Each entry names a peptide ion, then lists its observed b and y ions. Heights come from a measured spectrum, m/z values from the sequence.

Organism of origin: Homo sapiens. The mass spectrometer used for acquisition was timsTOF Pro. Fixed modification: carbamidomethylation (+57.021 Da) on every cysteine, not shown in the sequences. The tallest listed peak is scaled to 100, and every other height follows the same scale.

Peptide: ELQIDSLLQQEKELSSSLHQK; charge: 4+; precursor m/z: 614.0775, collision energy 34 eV
371.1925 100 b3; 412.2303 68 y3; 484.2766 39 b4; 525.3143 32 y4;
578.8196 48 y10^2; 612.3464 41 y5; 699.3784 47 y6; 707.3702 58 y12^2;
771.3995 56 y13^2; 786.4105 62 y7; 799.4196 60 b7; 827.9416 66 y14^2;
884.4836 77 y15^2; 899.4945 35 y8; 927.9996 54 y16^2; 985.5131 44 y17^2;
1028.5371 33 y9

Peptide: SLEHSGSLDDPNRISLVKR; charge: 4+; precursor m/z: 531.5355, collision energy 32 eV
402.2823 30 y3; 493.3169 61 y8^2; 515.3664 47 y4; 541.8433 100 y9^2;
554.2569 58 b5; 599.3568 69 y10^2; 602.3984 45 y5; 656.8702 65 y11^2;
698.3104 77 b7; 715.4825 16 y6; 828.9550 81 y15^2

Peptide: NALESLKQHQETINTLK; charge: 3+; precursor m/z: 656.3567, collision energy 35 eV
299.1714 48 b3; 361.2445 81 y3; 428.2140 52 b4; 475.2875 47 y4;
542.2933 88 y9^2; 575.3042 93 b10^2; 588.3715 50 y5; 670.3701 76 y11^2;
726.9121 100 y12^2; 770.4281 70 y13^2; 818.4618 47 y7; 834.9494 89 y14^2;
891.4915 18 y15^2; 946.5204 76 y8; 1021.5425 18 b9; 1083.5793 61 y9

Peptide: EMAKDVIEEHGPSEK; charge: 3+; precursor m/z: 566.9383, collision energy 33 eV
261.0904 89 b2; 327.6639 85 y6^2; 460.2402 56 y4; 517.2617 73 y5;
562.7828 76 y10^2; 620.2874 100 b11^2; 620.2962 18 y11^2; 654.3206 50 y6;
674.3178 45 b6; 712.3297 20 b13^2; 719.8622 85 y13^2; 783.3632 44 y7;
912.4058 50 y8; 916.4445 59 b8; 1025.4899 73 y9; 1124.5582 60 y10;
1239.5852 43 y11

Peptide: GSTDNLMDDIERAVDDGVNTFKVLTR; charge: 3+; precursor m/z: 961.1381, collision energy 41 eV
361.1354 100 b4; 475.1783 37 b5; 488.3191 36 y4; 489.7902 67 y8^2;
588.2624 19 b6; 616.4141 34 y5; 625.3486 54 y11^2; 682.8621 72 y12^2;
719.3029 54 b7; 763.4825 37 y6; 834.3298 49 b8; 952.4205 52 b18^2;
978.5731 27 y8; 1024.5422 65 y18^2; 1059.9658 44 b20^2; 1082.0557 20 y19^2;
1147.5759 14 y20^2; 1204.1179 73 y21^2; 1364.7168 67 y12

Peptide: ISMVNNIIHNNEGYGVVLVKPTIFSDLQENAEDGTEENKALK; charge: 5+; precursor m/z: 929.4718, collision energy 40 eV
287.1896 7 y5^2; 332.1638 23 b3; 431.2323 81 b4; 552.7802 76 y10^2;
573.3719 76 y5; 659.3181 37 b6; 690.3405 100 b12^2; 772.4022 89 b7;
774.3629 85 y14^2; 828.8936 65 b15^2; 838.3921 43 y15^2; 927.9620 30 b17^2;
984.5040 8 b18^2; 1104.5531 9 y10; 1197.1360 23 b22^2; 1225.0901 61 y22^2;
1233.5957 17 y11; 1289.1376 33 y23^2; 1338.6718 94 y24^2